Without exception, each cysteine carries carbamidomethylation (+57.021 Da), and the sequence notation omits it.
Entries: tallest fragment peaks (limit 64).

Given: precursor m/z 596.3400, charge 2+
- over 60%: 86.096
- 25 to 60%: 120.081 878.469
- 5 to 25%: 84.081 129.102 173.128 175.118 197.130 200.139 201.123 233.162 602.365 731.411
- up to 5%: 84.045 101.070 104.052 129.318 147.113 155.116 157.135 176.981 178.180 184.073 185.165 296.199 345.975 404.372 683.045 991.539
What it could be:
#1 LSIFENVLTR (confident)
Modifications: none
Calculated monoisotopic mass: 1190.6659 Da
Error: -0.4 ppm
Species: Saccharomyces cerevisiae
Residues whose order the peaks leave open: L1-S2, N6-T9
Peak identities:
Imm-E-H2O: 84.045
Imm-L/I: 86.096
Imm-F: 120.081
a2: 173.128
y1: 175.118
b2: 201.123
b3-H2O: 296.199
y5: 602.365
y6: 731.411
y7: 878.469
y8: 991.539

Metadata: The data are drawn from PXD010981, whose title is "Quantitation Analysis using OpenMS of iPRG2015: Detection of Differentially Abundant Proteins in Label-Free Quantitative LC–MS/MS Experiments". The analysed material came from Saccharomyces cerevisiae. Digestion enzyme: trypsin. Mass spectrometer Q Exactive, fragmentation HCD.